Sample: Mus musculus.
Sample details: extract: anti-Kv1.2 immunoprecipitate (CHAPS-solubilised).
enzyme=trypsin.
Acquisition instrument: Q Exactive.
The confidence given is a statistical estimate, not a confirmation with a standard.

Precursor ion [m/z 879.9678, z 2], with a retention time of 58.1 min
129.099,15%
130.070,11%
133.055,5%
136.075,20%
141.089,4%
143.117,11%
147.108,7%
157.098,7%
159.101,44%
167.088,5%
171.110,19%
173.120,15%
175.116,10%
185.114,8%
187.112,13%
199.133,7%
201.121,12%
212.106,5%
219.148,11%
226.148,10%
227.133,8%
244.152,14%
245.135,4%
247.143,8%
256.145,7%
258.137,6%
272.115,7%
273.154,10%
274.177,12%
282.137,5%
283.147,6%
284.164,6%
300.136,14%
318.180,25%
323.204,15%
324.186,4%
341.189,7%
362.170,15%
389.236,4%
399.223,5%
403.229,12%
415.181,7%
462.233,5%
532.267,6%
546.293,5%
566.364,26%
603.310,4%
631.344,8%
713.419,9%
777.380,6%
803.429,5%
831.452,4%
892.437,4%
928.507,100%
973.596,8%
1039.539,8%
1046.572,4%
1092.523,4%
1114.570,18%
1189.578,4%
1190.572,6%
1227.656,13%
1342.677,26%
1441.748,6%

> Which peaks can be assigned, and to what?
y(1) +R: 175.116
y(3) +EV: 403.229
y(5) +ID: 631.344
y(7) +TV: 831.452
y(8) +P: 928.507
y(9) +E(cam): 1114.570
y(10) +L: 1227.656
y(11) +D: 1342.677
y(12) +V: 1441.748
b(2) +AV: 171.110
b(3) +F: 318.180
b(5) +VD: 532.267
a(2): 143.117
internal-FVD: 362.170
internal-DLE(cam): 415.181

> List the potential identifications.
AVFVDLE(cam)PTVIDEVR
Estimated confidence: probable
Runners-up: -